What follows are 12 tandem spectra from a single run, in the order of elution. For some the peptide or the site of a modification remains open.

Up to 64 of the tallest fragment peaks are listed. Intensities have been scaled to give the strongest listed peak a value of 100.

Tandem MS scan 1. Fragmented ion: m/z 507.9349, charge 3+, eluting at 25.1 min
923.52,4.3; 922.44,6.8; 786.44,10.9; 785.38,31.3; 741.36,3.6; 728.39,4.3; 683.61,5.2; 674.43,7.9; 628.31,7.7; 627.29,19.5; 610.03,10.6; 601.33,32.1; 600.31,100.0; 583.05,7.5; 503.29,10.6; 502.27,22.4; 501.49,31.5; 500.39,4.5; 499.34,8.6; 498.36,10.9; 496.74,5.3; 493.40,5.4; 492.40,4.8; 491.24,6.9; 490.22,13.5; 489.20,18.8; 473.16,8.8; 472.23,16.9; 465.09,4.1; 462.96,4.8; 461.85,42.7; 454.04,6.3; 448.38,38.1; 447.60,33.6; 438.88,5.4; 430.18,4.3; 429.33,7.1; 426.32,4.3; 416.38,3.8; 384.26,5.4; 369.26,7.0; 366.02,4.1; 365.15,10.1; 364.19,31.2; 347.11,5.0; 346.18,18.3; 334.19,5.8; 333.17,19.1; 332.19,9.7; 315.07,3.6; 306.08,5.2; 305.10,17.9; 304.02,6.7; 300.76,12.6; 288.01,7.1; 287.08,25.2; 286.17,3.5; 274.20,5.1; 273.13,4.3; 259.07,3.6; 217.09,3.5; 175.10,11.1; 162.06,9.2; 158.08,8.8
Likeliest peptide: RFPPETGHPSLQR
Estimated confidence: confident
Formula: C67H104N22O19 | Theoretical neutral mass: 1520.7848 Da | Bond coverage: 9 of 12 | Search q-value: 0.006 | Species: Mus musculus | Peptide ends: one end was not made by the enzyme
Annotated peaks: y1-17 at 158.08, y1 at 175.10, b2-17 at 287.08, y5^2 at 300.76, y6^2 at 369.26, y3 at 416.38, y8^2 at 448.38, b8^2 at 461.85, b4 at 498.36, y4 at 503.29, y5 at 600.31, y5 isotope at 601.33, y11^2 at 610.03, b5 at 627.29, b5 isotope at 628.31, b6 at 728.39, b7 at 785.38, b7 isotope at 786.44, b8 at 922.44, b8 isotope at 923.52

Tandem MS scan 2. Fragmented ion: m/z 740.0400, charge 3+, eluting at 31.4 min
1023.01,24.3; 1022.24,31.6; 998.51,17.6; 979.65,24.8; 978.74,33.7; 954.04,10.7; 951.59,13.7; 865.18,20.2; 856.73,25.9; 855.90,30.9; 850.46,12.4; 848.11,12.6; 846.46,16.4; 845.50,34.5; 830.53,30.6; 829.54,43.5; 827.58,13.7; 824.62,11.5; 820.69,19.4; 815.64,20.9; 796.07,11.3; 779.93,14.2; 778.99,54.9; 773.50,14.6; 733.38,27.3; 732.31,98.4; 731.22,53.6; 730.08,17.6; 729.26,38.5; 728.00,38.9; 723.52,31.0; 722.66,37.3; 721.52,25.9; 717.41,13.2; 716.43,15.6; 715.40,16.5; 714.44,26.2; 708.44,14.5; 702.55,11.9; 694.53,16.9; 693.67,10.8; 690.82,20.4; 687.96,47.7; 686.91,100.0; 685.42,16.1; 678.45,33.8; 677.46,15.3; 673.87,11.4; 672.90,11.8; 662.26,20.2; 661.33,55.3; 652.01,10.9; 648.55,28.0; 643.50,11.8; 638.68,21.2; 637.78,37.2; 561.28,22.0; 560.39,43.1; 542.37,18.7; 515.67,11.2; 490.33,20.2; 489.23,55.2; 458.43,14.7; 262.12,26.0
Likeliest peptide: AVAAGNSC[+71.0371]RQEDVIATANLSR via the M+1 peak
Estimated confidence: fairly confident
Annotated peaks: y2 at 262.12, y4 at 489.23, y4 isotope at 490.33, b10^2 at 515.67, y5 at 560.39, b12^2 at 637.78, y6 at 661.33, y6 isotope at 662.26, b13^2 at 686.91, y7 at 732.31, y7 isotope at 733.38, b15^2 at 778.99, b16^2 at 829.54, y8 at 845.50, y8 isotope at 846.46, b17-18^2 at 855.90, b17^2 at 865.18, b19^2 at 978.74, b20^2 at 1022.24

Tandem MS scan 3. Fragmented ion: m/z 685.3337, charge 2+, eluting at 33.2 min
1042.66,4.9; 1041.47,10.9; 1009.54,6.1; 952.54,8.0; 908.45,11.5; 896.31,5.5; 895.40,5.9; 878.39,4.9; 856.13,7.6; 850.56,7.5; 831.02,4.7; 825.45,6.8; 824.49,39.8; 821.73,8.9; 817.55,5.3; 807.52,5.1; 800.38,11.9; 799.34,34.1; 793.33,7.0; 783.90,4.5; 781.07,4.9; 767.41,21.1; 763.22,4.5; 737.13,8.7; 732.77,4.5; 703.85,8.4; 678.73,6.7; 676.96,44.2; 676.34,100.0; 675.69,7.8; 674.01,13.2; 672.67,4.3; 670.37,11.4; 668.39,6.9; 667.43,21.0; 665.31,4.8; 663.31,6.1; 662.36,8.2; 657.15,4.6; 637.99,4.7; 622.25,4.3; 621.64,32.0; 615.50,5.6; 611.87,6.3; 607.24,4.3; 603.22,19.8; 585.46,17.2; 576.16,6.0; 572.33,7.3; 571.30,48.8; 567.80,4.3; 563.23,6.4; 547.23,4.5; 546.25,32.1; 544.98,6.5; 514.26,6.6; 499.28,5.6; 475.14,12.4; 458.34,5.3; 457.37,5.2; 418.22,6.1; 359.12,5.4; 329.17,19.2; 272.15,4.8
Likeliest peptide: (fo)-FGQGGAGPVGGQGPR
Estimated confidence: leaning
Annotated peaks: y2 at 272.15, y3 at 329.17, b4 at 418.22, b5 at 475.14, y5 at 514.26, b6 at 546.25, b6 isotope at 547.23, y6 at 571.30, y6 isotope at 572.33, b7 at 603.22, y7 at 670.37, precursor-18^2 at 676.34, y8 at 767.41, b9 at 799.34, b9 isotope at 800.38, y9 at 824.49, y9 isotope at 825.45, y11 at 952.54, y12 at 1009.54, b12 at 1041.47, b12 isotope at 1042.66

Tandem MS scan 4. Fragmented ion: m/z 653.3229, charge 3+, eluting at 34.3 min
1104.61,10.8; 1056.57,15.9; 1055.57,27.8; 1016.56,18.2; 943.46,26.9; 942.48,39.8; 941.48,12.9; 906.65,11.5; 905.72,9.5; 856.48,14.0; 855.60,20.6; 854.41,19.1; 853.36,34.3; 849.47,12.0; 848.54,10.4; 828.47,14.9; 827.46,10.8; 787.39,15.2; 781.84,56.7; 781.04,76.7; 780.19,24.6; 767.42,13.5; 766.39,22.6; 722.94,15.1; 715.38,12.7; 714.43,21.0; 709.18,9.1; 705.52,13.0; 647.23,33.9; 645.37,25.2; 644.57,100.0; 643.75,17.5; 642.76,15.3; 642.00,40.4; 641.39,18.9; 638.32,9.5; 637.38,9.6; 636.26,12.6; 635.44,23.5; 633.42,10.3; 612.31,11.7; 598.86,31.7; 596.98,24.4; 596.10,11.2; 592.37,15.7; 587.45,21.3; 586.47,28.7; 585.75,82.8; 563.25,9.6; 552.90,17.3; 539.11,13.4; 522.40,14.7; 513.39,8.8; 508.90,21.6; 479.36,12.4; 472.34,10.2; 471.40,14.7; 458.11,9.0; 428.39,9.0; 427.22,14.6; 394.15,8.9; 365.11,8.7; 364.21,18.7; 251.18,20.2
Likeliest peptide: AKASLNGADIYSGC[+71.0371]C[+71.0371]TLK via the M+1 peak
Estimated confidence: fairly confident
Species: Mus musculus
Annotated peaks: b10^2 or b5 at 471.40, y8^2 at 508.90, b11^2 at 552.90, precursor-18^3 at 647.23, y5 at 709.18, y6 at 766.39, y6 isotope at 767.42, b9 at 828.47, b16^2 at 849.47, y7 at 853.36, y7 isotope at 854.41, b10 at 941.48, y8 at 1016.56, b11 at 1104.61

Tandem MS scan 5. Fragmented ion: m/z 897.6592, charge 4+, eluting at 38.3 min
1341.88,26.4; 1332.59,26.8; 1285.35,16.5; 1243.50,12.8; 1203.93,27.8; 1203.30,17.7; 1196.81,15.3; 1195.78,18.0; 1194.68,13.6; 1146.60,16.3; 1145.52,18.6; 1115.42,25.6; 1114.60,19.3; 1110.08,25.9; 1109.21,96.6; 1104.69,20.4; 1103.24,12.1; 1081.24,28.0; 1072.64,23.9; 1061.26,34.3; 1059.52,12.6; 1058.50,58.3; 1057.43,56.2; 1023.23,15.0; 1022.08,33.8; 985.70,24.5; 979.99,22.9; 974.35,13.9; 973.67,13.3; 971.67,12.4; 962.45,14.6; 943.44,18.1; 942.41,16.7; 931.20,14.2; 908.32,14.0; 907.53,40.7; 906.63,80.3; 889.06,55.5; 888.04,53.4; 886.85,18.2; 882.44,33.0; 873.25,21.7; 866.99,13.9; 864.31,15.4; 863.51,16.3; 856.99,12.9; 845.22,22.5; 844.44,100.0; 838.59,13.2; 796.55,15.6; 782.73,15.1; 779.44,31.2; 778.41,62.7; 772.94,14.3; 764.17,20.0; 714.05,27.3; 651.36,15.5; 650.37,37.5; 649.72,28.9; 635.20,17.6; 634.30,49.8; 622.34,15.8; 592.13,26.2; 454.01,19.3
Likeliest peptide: YNEARPPNN[+0.9840]GQKC[+71.0371]TESPSDEDYIKQFQEAR via the M+1 peak
Estimated confidence: leaning
Lower-ranked matches: YNEARPPN[+0.9840]NGQKC[+71.0371]TESPSDEDYIKQFQEAR via the M+1 peak (doubtful); YN[+0.9840]EARPPNNGQKC[+71.0371]TESPSDEDYIKQFQEAR via the M+1 peak (doubtful)
Species: Mus musculus
Annotated peaks for the first candidate: b5 at 634.30, b5 isotope at 635.20, y5 at 650.37, y5 isotope at 651.36, y11^2 at 714.05, b13^2 at 772.94, y6 at 778.41, y6 isotope at 779.44, y19^3 at 782.73, y21^3 at 844.44, y14^2 at 863.51, y22^3 at 882.44, b15^2 at 888.04, y7 at 906.63, y7 isotope at 907.53, b8 at 942.41, b17^2 or b25^3 at 979.99, y17^2 at 1022.08, b9 at 1057.43, y27^3 at 1061.26, b19^2 at 1081.24, y18^2 at 1109.21, b10 at 1114.60, b20^2 at 1145.52, b21^2 at 1203.30

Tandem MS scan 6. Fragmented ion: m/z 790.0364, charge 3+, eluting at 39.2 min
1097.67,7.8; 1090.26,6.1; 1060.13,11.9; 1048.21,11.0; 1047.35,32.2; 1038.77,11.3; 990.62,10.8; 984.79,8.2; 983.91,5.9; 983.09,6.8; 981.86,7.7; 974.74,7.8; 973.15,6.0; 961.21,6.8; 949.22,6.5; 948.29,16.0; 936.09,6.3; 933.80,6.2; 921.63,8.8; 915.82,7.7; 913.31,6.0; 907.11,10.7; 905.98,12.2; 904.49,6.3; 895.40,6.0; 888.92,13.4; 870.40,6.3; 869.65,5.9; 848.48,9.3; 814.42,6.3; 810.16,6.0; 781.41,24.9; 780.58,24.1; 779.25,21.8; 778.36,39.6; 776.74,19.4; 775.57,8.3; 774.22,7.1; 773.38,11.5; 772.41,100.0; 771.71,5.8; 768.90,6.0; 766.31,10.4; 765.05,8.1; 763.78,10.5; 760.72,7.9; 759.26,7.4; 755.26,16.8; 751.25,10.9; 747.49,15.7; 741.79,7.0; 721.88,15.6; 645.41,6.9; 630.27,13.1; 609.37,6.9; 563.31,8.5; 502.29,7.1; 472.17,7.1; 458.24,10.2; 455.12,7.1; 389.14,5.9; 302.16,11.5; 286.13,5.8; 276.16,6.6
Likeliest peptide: STTLAAQHC[+71.0371]C[+71.0371]YGDNMQLITR
Estimated confidence: fairly confident
Species: Mus musculus
Annotated peaks: y2 at 276.16, y3 at 389.14, y4 at 502.29, y5 at 630.27, b13^2 at 747.49, y13^2 at 848.48, b16^2 at 933.80, y15^2 at 948.29, b17^2 or y8 at 990.62, y9 at 1047.35, y9 isotope at 1048.21, b19^2 at 1097.67

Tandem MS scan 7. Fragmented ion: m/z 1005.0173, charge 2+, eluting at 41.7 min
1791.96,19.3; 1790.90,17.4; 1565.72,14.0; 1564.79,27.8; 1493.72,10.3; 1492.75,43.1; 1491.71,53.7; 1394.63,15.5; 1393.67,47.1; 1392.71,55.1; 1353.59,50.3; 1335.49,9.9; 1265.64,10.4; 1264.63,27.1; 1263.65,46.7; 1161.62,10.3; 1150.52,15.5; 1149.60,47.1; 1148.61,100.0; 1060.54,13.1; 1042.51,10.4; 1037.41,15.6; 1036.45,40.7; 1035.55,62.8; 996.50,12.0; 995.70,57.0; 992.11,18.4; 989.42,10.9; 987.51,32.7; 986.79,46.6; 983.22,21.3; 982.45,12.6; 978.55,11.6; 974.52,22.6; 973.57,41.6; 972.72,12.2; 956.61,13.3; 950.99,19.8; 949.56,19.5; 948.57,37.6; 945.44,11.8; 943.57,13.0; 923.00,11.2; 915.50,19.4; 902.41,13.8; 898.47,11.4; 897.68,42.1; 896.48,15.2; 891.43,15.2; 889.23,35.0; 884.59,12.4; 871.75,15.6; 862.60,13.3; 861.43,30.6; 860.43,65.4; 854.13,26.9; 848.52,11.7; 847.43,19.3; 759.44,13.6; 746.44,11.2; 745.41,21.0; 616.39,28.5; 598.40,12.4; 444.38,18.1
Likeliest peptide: TLSSKVEDLSTC[+71.0371]NDLIAK via the M+1 peak
Estimated confidence: fairly confident
Species: Mus musculus
Annotated peaks: y4 at 444.38, b6-18 at 598.40, b6 at 616.39, b7 at 745.41, y7 at 847.43, y7 isotope at 848.52, y15^2 at 854.13, b8 at 860.43, b8 isotope at 861.43, y16^2 at 897.68, y8 at 948.57, y8 isotope at 949.56, b9-17 at 956.61, b9 at 973.57, b9 isotope at 974.52, precursor-18^2 at 995.70, y9 at 1035.55, y9 isotope at 1036.45, b10-18 at 1042.51, b10 at 1060.54, y10 at 1148.61, y10 isotope at 1149.60, b11 at 1161.62, y11 at 1263.65, y11 isotope at 1264.63, y12 at 1392.71, y12 isotope at 1393.67, y13 at 1491.71, y13 isotope at 1492.75, b14 at 1564.79, b14 isotope at 1565.72, b16 at 1790.90, b16 isotope at 1791.96

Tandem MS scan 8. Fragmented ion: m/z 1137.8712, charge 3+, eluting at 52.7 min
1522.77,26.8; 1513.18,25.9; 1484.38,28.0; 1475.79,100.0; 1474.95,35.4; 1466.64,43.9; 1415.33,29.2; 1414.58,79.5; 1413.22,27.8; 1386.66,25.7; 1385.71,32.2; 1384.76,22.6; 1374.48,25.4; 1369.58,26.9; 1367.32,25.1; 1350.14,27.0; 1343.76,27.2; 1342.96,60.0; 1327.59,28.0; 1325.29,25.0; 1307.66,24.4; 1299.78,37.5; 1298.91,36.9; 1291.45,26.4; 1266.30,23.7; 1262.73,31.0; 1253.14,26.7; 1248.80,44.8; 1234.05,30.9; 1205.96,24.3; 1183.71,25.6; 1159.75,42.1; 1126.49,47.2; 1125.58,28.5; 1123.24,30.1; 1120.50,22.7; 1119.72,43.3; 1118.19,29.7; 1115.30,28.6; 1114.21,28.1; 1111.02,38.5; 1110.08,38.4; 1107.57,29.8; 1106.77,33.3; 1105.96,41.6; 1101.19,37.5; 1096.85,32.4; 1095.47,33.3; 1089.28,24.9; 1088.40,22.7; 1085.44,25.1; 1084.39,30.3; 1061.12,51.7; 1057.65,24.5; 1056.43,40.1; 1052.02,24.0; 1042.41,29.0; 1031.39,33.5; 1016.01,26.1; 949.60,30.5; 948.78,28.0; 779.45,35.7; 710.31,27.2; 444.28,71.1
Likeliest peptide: QDAAAGNVSGSQLQNNLNLESDSTSETSFPLSK via the M+2 peak
Estimated confidence: tentative
Lower-ranked matches: QDAAAGNVSGSQLQNN(deam)LNLESDSTSETSFPLSK via the M+1 peak (doubtful); QDAAAGNVSGSQLQNNLN(deam)LESDSTSETSFPLSK via the M+1 peak (doubtful); QDAAAGNVSGSQLQN(deam)NLNLESDSTSETSFPLSK via the M+1 peak (doubtful)
A deamidated peptide is hard to tell from a heavier isotope of the unmodified one.
Species: Mus musculus
Annotated peaks for the first candidate: y4 at 444.28, b8-17 at 710.31, y7 at 779.45, b19^2 at 948.78, y19^2 at 1042.41, b21^2 at 1056.43, y10 at 1096.85, y20^2 at 1105.96, b22^2 at 1114.21, y11 at 1183.71, y24^2 or y12 at 1298.91, b14 at 1327.59, y13 at 1385.71, y13 isotope at 1386.66, b29-18^2 at 1474.95, y29^2 at 1513.18

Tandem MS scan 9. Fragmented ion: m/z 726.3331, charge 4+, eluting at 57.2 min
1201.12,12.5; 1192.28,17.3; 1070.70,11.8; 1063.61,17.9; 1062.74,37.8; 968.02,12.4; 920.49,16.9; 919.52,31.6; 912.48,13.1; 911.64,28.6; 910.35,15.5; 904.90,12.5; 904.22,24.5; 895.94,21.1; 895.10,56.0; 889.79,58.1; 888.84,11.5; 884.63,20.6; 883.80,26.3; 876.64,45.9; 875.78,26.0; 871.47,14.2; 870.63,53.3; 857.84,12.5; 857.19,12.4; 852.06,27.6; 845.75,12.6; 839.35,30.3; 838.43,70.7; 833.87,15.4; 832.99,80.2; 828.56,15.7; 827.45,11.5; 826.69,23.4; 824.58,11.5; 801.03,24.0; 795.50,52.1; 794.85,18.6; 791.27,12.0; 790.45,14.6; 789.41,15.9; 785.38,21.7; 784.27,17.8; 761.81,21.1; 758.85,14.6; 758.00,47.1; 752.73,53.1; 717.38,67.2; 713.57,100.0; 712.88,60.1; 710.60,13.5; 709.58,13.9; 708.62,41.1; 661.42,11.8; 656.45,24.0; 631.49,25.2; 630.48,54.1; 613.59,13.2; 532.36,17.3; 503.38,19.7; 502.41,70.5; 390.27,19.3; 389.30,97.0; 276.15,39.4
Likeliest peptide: SMLSLESTTLAAQHCCYGDNM[+15.9949]QLITR
Estimated confidence: leaning
Lower-ranked matches: SMLSLESTTLAAQH[+15.9949]CCYGDNMQLITR (doubtful)
Positional isomers that this scan does not fully resolve.
Species: Mus musculus
Annotated peaks for the first candidate: y2 at 276.15, y3 at 389.30, y3 isotope at 390.27, y4 at 502.41, y4 isotope at 503.38, b5 at 532.36, y5 at 630.48, y5 isotope at 631.49, b6 at 661.42, b17-18^2 or y16-18^2 at 911.64, b22-18^2 at 1192.28, b22^2 at 1201.12

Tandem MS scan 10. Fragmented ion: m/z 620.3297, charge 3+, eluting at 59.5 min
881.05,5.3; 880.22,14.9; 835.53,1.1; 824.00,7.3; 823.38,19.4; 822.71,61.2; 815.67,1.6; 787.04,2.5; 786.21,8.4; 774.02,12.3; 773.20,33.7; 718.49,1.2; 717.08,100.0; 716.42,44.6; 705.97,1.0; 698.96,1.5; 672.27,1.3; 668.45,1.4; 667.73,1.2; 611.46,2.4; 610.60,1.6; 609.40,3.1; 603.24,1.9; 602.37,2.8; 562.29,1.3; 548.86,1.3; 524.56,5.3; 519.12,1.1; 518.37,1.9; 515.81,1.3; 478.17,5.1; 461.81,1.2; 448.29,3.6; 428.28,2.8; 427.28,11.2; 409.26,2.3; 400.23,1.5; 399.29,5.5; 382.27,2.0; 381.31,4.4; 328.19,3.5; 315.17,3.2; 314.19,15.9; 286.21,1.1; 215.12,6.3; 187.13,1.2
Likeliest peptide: VDVLPWIIC[+71.0371]KGDWSR via the M+1 peak
Estimated confidence: fairly confident
Species: Mus musculus
Annotated peaks: b2 at 215.12, b3 at 314.19, a4 at 399.29, b4-18 at 409.26, b4 at 427.28, b4 isotope at 428.28, y3 at 448.29, y5-18 at 602.37, y11^2 at 716.42, y12^2 at 773.20, y13^2 at 822.71, b7 at 823.38, y14^2 at 880.22

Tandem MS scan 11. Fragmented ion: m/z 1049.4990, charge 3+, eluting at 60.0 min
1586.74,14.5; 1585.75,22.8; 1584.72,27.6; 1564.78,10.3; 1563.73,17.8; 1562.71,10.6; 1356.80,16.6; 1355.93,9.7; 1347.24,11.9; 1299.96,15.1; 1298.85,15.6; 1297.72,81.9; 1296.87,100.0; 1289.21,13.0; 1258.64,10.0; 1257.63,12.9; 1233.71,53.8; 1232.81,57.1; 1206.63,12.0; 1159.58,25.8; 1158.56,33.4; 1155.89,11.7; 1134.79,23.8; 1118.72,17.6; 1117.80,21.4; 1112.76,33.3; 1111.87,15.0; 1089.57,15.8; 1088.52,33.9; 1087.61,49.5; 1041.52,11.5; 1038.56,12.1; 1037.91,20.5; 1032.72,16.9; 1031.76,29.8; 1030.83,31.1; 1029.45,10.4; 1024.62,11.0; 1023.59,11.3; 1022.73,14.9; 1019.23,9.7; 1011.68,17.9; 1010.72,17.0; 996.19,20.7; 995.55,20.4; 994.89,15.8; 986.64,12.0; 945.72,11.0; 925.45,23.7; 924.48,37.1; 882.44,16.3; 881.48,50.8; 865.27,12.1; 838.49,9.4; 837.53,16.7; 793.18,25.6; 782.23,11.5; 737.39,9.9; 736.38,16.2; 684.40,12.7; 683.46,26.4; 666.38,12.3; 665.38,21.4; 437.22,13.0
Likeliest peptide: KVINDLPSC[+71.0371]PC[+71.0371]SYPTEVAYSTADIFDR
Estimated confidence: fairly confident
Species: Mus musculus
Annotated peaks: y3 at 437.22, y5 at 665.38, b6 at 683.46, b6 isotope at 684.40, y6 at 736.38, y6 isotope at 737.39, b13^2 at 782.23, y14^2 at 793.18, y7 at 837.53, y7 isotope at 838.49, y8 at 924.48, y8 isotope at 925.45, b16^2 at 945.72, b17^2 at 994.89, b18^2 at 1030.83, b9 at 1041.52, y9 at 1087.61, y9 isotope at 1088.52, b20^2 at 1155.89, y10 at 1158.56, y10 isotope at 1159.58, y21^2 at 1232.81, y11 at 1257.63, y11 isotope at 1258.64, y22^2 at 1289.21, b24^2 at 1355.93, b13 at 1562.71, y14 at 1584.72, y14 isotope at 1585.75

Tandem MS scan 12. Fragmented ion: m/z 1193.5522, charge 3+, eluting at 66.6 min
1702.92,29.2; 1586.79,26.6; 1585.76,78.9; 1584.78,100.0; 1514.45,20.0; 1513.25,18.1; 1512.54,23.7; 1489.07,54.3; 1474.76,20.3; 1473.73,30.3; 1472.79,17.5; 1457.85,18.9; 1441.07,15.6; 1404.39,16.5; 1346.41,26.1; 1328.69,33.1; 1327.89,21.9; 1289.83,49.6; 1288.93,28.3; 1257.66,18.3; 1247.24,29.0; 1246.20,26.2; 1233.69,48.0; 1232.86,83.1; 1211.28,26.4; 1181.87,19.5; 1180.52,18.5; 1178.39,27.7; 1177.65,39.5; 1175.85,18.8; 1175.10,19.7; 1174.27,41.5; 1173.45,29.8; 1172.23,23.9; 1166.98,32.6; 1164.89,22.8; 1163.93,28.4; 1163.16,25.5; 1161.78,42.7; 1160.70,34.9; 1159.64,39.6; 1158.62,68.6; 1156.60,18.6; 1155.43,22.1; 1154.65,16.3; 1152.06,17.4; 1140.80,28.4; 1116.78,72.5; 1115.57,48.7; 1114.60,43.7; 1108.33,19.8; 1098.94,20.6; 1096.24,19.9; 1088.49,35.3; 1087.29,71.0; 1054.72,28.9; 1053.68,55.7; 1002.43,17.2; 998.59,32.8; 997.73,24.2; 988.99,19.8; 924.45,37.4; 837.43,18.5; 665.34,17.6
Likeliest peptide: YMHKVINDLPSC[+71.0371]PC[+71.0371]SYPTEVAYSTADIFDR via the M+1 peak
Estimated confidence: tentative
Lower-ranked matches: YMHKVIN[+0.9840]DLPSC[+71.0371]PC[+71.0371]SYPTEVAYSTADIFDR (tentative)
A deamidated peptide is hard to tell from a heavier isotope of the unmodified one.
Species: Mus musculus
Annotated peaks for the first candidate: y5 at 665.34, y7 at 837.43, y8 at 924.45, b16^2 at 997.73, y18^2 at 1053.68, b9 at 1114.60, y19^2 at 1140.80, b19-18^2 at 1152.06, y10 at 1158.62, y10 isotope at 1159.64, y21^2 at 1232.86, b21^2 at 1246.20, y11 at 1257.66, b22^2 at 1327.89, b12 at 1472.79, y14 at 1584.78, y14 isotope at 1585.76

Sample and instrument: The biological source of the sample is Mus musculus. Recombinant His-tagged mouse ISM1 protein, purified; LC-MS on an Agilent 6220 time-of-flight instrument. Sample details: material: purified recombinant protein (ISM1-His); genotype: recombinant His-tagged Ism1; method: LC-MS, 6220 time-of-flight. Digested with trypsin. The spectra were recorded with CID fragmentation. Expect fragment mass errors of up to 0.5 m/z.